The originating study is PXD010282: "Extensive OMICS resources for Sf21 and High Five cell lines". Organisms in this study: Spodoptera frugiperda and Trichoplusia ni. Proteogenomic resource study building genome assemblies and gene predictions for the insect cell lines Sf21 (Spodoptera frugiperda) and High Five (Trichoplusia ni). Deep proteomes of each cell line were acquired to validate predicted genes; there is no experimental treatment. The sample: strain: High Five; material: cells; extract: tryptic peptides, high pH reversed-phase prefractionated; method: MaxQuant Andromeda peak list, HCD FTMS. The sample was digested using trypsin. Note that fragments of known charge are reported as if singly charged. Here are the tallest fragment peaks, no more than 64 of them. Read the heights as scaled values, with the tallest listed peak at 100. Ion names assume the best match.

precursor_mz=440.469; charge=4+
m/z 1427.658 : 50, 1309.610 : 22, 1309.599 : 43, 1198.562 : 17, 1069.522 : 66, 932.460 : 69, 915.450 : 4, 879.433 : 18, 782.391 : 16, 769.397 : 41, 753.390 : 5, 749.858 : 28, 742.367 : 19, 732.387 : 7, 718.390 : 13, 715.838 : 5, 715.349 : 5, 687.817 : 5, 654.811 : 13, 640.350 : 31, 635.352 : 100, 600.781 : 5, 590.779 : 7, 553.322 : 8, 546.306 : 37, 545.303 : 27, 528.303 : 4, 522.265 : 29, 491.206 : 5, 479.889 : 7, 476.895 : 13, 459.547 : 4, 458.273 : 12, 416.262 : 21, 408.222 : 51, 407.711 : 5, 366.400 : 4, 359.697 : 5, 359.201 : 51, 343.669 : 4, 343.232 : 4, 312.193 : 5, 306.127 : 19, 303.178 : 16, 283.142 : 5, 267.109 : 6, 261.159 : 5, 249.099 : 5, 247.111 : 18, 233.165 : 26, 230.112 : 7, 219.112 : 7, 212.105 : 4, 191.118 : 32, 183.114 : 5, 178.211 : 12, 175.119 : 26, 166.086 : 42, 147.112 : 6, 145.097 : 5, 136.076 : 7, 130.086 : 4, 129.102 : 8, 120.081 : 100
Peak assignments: 175.119 y1 | 303.178 y2 | 416.262 y3 | 553.322 y4 | 640.350 y5 | 769.397 y6 | 932.460 y7 | 1069.522 y8 | 1198.562 y9 | 1427.658 y11 | 749.858 y12(2+) | 261.159 b2 | 590.779 y9-H2O(2+) | 1309.599 y10-NH3 | 654.811 y10-H2O(2+) | 233.165 a2 | 191.118 internal-FA-CO | 212.105 internal-TQ-H2O | 219.112 internal-FA | 230.112 internal-TQ | 249.099 internal-EH-H2O | 267.109 internal-EH | 120.081 F immonium | 136.076 Y immonium
Candidates:
#1 IFATQEHYESHIQR, confident
Mods: none | Molecular formula: C78H115N23O24 | Matched intensity: 51% | Cleavages seen: 11 of 13 | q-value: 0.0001 | Protein: Zinc finger protein 268-like isoform X2 (LOC113505527, A0A7E5WV93) | Location: 634-647 | Organism: Trichoplusia ni | Residues whose order the peaks leave open: I1-F2, T4-Q5